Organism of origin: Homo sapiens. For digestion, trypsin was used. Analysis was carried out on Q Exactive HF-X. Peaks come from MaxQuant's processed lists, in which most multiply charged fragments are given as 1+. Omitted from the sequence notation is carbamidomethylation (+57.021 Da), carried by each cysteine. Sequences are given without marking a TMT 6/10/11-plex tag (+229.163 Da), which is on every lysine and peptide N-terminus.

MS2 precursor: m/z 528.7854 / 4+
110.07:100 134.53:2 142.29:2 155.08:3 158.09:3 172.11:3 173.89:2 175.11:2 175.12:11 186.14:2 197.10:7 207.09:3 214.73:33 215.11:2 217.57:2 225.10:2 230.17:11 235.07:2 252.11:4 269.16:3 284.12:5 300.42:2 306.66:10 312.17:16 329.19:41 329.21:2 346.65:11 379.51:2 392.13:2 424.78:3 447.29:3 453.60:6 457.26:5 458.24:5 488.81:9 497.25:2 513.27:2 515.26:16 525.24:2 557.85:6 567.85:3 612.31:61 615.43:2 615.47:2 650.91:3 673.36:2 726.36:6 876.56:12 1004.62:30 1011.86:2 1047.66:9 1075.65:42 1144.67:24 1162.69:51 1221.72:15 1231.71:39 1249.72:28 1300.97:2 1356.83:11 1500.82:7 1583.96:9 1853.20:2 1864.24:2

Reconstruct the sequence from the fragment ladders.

Precursor m/z 528.7854 at 4+ works out to 2111.112 Da neutral mass.

The y ladder begins at 19.018 (water plus a proton) and is read from the C-terminus:
y1 175.12: +156.10 = R
y3 329.19: +154.07 = a mass that would fit G + P
y4 458.24: +129.05 = E
y5 515.26: +57.02 = G
y6 612.31: +97.05 = P
y7 726.36: +114.05 = N
MH+ - last y ion: 1385.76 = residues left unassigned

b ions: N-terminus first, starting mass one proton (1.007):
b? 876.56: +875.55 = residues left unassigned
b? 1004.62: +128.06 = Q
b? 1075.65: +71.03 = A
b? 1162.69: +87.04 = S
b? 1249.72: +87.03 = S
b? 1500.82: +251.10 = a mass that would fit H + N

Across the two ladders, b 1249.72 to the complement of y 726.36: 137.05 = H

Result: <875.55>QASSHNPGE<154.07>R, incomplete where a mass is shown.

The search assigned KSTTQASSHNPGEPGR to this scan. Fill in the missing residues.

875.55: (+229.16)-K(+229.16)STT, 875.548 by calculation
154.07: PG, 154.074 by calculation
Whole peptide: calculated 2111.113 Da, measured 2111.112.

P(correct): 0.99
Matched peaks: 175.12 y1, 329.19 y3, 458.24 y4, 515.26 y5, 612.31 y6, 306.66 y6 2+, 726.36 y7, 876.56 b4, 1004.62 b5, 1075.65 b6, 1162.69 b7, 1249.72 b8, 1500.82 b10, 158.09 y1-NH3, 215.11 y2-NH3, 312.17 y3-NH3, 497.25 y5-H2O, 1144.67 b7-H2O, 1231.71 b8-H2O, 1047.66 a6, 1221.72 a8, 155.08 int PG, 197.10 int SH-CO, 207.09 int SH-H2O, 225.10 int SH, 252.11 int HN, 284.12 int PGE, 110.07 Imm-H, 230.17 whole tag